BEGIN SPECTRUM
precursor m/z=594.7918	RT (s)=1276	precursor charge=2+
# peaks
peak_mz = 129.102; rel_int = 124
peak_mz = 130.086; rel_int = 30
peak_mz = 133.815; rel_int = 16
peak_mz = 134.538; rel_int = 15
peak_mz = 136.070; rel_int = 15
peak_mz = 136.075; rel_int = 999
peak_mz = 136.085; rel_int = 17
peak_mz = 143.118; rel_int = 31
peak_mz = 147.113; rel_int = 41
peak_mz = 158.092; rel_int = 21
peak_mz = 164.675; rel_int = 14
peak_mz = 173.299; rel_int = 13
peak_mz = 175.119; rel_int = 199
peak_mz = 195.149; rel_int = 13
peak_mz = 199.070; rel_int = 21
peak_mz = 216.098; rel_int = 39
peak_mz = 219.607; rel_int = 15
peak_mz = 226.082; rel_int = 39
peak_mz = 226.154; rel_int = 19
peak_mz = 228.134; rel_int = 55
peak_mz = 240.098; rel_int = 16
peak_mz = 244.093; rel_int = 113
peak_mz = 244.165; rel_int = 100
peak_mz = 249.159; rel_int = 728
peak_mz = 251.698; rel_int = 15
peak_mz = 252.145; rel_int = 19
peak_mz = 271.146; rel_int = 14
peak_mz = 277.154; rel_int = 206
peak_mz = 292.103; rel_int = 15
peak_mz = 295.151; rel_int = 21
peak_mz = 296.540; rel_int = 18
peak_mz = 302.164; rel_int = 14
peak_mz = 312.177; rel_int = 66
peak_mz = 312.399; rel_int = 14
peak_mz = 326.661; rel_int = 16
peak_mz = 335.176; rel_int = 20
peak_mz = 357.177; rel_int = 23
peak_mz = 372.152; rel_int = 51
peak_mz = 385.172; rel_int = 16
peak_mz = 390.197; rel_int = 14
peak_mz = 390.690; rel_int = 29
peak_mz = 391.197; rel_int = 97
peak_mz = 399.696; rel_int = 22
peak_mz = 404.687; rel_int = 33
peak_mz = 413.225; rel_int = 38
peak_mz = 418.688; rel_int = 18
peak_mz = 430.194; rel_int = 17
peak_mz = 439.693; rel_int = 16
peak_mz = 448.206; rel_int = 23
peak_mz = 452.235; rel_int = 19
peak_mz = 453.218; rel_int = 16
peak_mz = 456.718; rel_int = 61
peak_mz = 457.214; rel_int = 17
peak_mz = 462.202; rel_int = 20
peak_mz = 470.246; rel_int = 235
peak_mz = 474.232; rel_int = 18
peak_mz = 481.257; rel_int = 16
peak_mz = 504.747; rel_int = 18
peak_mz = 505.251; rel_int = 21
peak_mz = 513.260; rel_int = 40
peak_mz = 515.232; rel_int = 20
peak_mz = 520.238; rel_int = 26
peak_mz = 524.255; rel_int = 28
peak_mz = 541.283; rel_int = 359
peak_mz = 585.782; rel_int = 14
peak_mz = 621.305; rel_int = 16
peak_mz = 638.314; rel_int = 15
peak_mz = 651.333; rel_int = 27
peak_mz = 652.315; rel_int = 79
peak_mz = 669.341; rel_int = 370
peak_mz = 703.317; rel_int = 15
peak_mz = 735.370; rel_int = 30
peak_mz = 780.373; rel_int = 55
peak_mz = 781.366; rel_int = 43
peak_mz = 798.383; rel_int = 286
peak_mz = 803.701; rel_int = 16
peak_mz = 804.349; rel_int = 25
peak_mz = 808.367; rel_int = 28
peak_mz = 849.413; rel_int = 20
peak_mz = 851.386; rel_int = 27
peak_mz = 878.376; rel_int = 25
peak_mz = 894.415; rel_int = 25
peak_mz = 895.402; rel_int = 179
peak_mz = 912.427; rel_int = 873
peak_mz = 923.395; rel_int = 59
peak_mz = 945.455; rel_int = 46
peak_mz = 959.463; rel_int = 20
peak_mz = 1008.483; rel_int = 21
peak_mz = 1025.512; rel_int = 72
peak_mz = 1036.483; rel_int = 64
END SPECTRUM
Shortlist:
1) YLNEQAGTHR | almost certain
Modified residues: none
Calculated mass: 1187.5683 Da
Intensity explained: 82%
Bonds covered: 9 of 9
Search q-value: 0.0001
From protein: protein disulfide-isomerase (AXG93_763s1270, A0A176WRD3)
Protein's organism: Marchantia polymorpha
Interpreted peaks: 136.08 (imm(Y)) | 158.09 (y1-NH3) | 175.12 (y1) | 216.10 (internal NE-CO) | 226.08 (internal NE-H2O) | 228.13 (internal LN) | 244.09 (internal NE) | 249.16 (a2) | 271.15 (y5++) | 277.15 (b2) | 295.15 (y2-NH3) | 312.18 (y2) | 326.66 (y6-NH3++) | 335.18 (y6++) | 357.18 (internal LNE) | 372.15 (internal NEQ) | 390.69 (y7-H2O++) | 391.20 (b3) | 399.70 (y7++) | 413.23 (y3) | 448.21 (y8-NH3++) | 452.24 (y4-H2O) | 453.22 (y4-NH3) | 456.72 (y8++) | 470.25 (y4) | 504.75 (y9-NH3++) | 505.25 (y9-NH3++ M+1) | 513.26 (y9++) | 520.24 (b4) | 524.26 (y5-NH3) | 541.28 (y5) | 585.78 (precursor-H2O++) | 651.33 (y6-H2O) | 652.32 (y6-NH3) | 669.34 (y6) | 780.37 (y7-H2O) | 798.38 (y7) | 894.42 (y8-H2O) | 895.40 (y8-NH3) | 912.43 (y8) | 1008.48 (y9-NH3) | 1025.51 (y9)
Further peaks fit a co-eluting peptide: TRTDTDGGKNPTFNEK (3+), giving 147.11 (y1) | 390.20 (y3) | 474.23 (b4) | 638.31 (y5) | 735.37 (y6) | 804.35 (b8) | 849.41 (y7)

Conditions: Sample: Marchantia polymorpha. Protein cleavage by trypsin. Spectra from Orbitrap Exploris 480, fragmentation method HCD.